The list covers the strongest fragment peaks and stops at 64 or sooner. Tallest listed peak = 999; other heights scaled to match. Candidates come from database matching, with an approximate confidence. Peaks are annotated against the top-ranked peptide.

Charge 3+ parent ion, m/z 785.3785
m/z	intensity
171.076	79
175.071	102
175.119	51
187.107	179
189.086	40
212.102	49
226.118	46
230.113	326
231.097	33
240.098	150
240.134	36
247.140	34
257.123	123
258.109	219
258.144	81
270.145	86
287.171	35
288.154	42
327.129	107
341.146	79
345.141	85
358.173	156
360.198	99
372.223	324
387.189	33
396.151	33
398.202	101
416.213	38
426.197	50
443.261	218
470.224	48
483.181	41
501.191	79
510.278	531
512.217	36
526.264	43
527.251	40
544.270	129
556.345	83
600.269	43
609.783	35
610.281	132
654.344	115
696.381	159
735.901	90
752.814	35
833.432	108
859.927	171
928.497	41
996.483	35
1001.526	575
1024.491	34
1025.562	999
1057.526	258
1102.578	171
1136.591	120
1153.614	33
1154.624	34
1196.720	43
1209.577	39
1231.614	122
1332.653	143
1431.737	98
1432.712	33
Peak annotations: y1 +R 175.119 | y4 +PHT 510.278 | y6 +SV 696.381 | y7 +H 833.432 | y9 +PA 1001.526 | y10 +T 1102.578 | y11 +E 1231.614 | y12 +T 1332.653 | y13 +V 1431.737 | y16++ +GTE 859.927 | y19++ +SSV 996.483 | b2 +SS 175.071 | b3-H2O 258.109 | b4-H2O 345.141 | int(VGT-H2O) 240.134 | int(VGT) 258.144 | int(TPA) 270.145 | int(VGTE) 387.189
Likeliest peptide: SSTSSSVGTEVTETPAHSVPHTR (confidence 99%)
PTMs: none | Precursor error: -0.4 ppm | Bonds covered: 12 of 22 | Species: Mus musculus | Measured neutral mass: 2353.114 Da

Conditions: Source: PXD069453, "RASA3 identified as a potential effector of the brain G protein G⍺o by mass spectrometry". Organism(s): Mus musculus. The proteins were cleaved with trypsin. Measured on Q Exactive Plus.